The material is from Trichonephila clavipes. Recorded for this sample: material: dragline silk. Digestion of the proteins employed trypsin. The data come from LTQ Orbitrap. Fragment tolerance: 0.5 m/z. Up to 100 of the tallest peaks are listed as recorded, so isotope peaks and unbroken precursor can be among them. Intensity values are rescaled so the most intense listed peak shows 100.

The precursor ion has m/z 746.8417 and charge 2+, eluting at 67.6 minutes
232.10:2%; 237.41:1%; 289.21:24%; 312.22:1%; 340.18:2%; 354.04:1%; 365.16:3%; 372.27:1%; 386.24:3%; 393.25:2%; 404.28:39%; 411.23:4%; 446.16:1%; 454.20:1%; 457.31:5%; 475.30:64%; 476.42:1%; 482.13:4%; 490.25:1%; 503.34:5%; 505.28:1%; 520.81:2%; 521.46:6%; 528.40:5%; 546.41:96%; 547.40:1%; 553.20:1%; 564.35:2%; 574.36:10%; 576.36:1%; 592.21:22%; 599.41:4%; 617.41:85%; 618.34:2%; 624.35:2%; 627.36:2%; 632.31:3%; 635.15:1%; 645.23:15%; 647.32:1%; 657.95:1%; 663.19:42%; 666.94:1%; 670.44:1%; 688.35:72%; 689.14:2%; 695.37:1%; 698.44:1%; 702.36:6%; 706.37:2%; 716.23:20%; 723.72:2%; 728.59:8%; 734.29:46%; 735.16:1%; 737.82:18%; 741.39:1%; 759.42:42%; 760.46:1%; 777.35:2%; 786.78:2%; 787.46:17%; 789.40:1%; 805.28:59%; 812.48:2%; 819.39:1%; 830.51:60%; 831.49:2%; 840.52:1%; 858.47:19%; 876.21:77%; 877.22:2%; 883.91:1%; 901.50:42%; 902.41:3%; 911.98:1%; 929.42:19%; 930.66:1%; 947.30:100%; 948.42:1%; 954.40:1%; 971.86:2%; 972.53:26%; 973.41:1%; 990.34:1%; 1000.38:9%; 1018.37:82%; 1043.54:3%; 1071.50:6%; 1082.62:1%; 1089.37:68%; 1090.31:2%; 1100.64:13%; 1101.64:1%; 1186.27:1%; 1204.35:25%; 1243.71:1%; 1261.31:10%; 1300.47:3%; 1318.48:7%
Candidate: FGGGSDAAAAAAAADGGR
Confidence in the match: near certain, 99%
Formula: C60H93N21O24; Monoisotopic mass: 1491.6702 Da; Mass error: -0.9 ppm; Explained intensity: 93%; Specificity: one end was not made by the enzyme
Fragment ions:
289.21 y3
404.28 y4
475.30 y5
546.41 y6
617.41 y7
688.35 y8
759.42 y9
830.51 y10
901.50 y11
972.53 y12
521.46 b6
592.21 b7
663.19 b8
734.29 b9
805.28 b10
876.21 b11
947.30 b12
1018.37 b13
1089.37 b14
1204.35 b15
1261.31 b16
1318.48 b17
386.24 y4-H2O
457.31 y5-H2O
528.40 y6-H2O
599.41 y7-H2O
812.48 y10-H2O
503.34 b6-H2O
574.36 b7-H2O
645.23 b8-H2O
716.23 b9-H2O
787.46 b10-H2O
858.47 b11-H2O
929.42 b12-H2O
1000.38 b13-H2O
1071.50 b14-H2O
1300.47 b17-H2O
737.82 precursor-H2O^2
476.42 y5+i
547.40 y6+i
618.34 y7+i
735.16 b9+i
760.46 y9+i
831.49 y10+i
877.22 b11+i
902.41 y11+i
948.42 b12+i
973.41 y12+i
1090.31 b14+i